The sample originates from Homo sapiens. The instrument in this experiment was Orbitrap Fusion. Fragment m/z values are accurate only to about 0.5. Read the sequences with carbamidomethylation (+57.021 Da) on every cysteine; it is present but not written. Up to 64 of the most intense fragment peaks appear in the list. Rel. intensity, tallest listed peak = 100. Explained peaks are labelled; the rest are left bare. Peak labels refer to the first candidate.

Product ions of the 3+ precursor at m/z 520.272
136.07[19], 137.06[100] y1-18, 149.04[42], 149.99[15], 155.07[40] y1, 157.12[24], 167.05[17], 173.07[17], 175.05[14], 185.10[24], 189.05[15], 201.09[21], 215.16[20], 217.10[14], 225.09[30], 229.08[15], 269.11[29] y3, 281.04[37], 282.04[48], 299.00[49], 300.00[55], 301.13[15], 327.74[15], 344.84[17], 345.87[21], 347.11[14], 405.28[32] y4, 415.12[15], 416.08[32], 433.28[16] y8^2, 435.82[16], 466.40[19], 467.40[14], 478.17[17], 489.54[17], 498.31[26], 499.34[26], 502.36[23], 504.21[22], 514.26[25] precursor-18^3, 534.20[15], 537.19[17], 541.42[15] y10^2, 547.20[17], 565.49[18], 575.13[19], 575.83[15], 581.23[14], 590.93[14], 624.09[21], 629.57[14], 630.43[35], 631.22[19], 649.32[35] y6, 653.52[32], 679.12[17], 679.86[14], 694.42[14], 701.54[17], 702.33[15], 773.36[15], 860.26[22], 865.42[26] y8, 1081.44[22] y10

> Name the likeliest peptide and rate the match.
1) K[Label:13C(6)15N(2)]VELSESEEDK[Label:13C(6)15N(2)]GGK[Label:13C(6)15N(2)] (99%)

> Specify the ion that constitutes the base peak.
The peak at m/z 137.06 is assigned to y1-18, which represents the last residue (K), charge 1+ after loss of water.